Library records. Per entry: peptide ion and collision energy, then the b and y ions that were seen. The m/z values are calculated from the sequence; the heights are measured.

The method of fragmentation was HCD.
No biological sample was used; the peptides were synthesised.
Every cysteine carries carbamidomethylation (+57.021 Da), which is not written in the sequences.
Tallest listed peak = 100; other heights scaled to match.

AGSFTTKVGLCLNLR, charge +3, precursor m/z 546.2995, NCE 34
129.066:17% = b2
175.119:12% = y1
216.098:16% = b3
258.169:1% = y4 2+
288.203:5% = y2
338.184:6% = y5 2+
402.246:19% = y3
472.771:2% = y8 2+
515.330:30% = y4
536.818:33% = y9 2+
587.342:25% = y10 2+
637.866:43% = y11 2+
675.361:48% = y5
693.357:3% = b7
711.400:15% = y12 2+
754.916:10% = y13 2+
783.427:15% = y14 2+
788.445:14% = y6
792.425:1% = b8
845.466:100% = y7
849.446:4% = b9
944.535:62% = y8
962.531:1% = b10
1072.630:10% = y9
1173.677:5% = y10
1274.725:1% = y11

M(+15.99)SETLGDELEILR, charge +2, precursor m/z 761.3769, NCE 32
175.119:12% = y1
235.075:43% = b2
288.203:9% = y2
364.117:23% = b3
401.287:11% = y3
465.165:14% = b4
530.330:9% = y4
578.249:2% = b5
579.822:1% = y10 2+
635.271:1% = b6
643.414:12% = y5
750.297:1% = b7
772.456:21% = y6
887.483:15% = y7
944.505:100% = y8
1057.589:36% = y9
1158.636:41% = y10
1287.679:13% = y11
1374.711:7% = y12

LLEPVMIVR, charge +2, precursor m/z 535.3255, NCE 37
175.119:14% = y1
227.175:33% = b2
259.660:1% = y4 2+
274.187:9% = y2
309.194:1% = y5 2+
356.218:2% = b3
357.720:8% = y6 2+
387.271:12% = y3
453.271:1% = b4
518.312:30% = y4
617.380:15% = y5
683.380:1% = b6
714.433:100% = y6
843.476:36% = y7
956.560:7% = y8